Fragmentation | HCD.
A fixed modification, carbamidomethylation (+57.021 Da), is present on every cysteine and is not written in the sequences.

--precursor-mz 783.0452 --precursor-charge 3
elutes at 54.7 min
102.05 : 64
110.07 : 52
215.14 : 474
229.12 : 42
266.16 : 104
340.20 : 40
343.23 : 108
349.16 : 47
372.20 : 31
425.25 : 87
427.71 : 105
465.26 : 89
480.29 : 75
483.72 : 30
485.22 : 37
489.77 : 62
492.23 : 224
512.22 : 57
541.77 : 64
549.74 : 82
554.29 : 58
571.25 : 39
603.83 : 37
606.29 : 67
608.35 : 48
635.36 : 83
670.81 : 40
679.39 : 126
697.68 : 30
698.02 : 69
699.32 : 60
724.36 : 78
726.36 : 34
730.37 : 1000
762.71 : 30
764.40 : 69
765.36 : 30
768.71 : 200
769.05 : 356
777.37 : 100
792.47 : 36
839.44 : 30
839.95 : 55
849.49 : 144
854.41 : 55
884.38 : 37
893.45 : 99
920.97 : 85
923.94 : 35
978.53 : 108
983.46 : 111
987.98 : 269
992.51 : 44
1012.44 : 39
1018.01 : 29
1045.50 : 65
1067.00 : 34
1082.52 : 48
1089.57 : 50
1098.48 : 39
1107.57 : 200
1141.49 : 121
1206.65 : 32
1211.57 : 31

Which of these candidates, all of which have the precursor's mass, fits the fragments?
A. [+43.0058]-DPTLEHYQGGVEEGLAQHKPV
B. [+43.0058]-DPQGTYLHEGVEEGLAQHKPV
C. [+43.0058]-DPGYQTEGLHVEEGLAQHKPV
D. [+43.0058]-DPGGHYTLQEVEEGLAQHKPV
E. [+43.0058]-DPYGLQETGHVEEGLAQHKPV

Best fit: D

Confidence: near certain
Fragment matches: 215.14 y2 | 343.23 y3 | 480.29 y4 | 608.35 y5 | 679.39 y6 | 340.20 y6++ | 792.47 y7 | 849.49 y8 | 425.25 y8++ | 978.53 y9 | 489.77 y9++ | 1107.57 y10 | 554.29 y10++ | 1206.65 y11 | 603.83 y11++ | 839.44 y15++ | 920.97 y16++ | 1018.01 y18++ | 698.02 y19+++ | 730.37 y20+++ | 884.38 b8 | 1012.44 b9 | 1141.49 b10 | 571.25 b10++ | 1067.00 b19++ | 1089.57 y10-H2O | 777.37 p-NH3+++ | 349.16 int(PGGH) | 465.26 int(AQHK) | 512.22 int(PGGHY) | 102.05 Imm-E | 110.07 Imm-H | 839.95 y15++ isotope